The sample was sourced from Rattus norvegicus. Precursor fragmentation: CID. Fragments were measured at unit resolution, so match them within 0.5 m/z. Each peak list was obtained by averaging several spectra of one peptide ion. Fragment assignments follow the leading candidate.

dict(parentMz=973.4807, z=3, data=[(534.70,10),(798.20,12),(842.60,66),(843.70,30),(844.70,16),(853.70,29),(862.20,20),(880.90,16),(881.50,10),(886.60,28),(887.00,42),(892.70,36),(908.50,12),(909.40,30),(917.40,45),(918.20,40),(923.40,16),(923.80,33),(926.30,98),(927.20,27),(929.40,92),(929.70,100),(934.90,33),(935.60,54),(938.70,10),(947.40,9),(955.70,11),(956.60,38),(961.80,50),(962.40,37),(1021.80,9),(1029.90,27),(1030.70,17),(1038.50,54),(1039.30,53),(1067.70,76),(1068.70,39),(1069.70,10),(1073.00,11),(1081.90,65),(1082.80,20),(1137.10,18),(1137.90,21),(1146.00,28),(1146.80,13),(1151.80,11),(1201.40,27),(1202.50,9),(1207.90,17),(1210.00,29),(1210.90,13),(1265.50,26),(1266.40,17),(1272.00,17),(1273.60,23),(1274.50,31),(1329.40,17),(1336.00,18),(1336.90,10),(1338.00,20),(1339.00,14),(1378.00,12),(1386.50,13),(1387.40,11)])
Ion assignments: 1151.80 = y19++; 798.20 = b13++; 862.20 = b14++; 926.30 = b15++; 1038.50 = b17++
Proposed peptide: DMEKLDEM(ox)EFNPVQQPQLNEKVLK 0.95
Intensity explained: 11%
Bonds covered: 5 of 23
Protein: WW domain-binding protein 11 (Wbp11, Q5PQQ2)
Position in protein: 56-79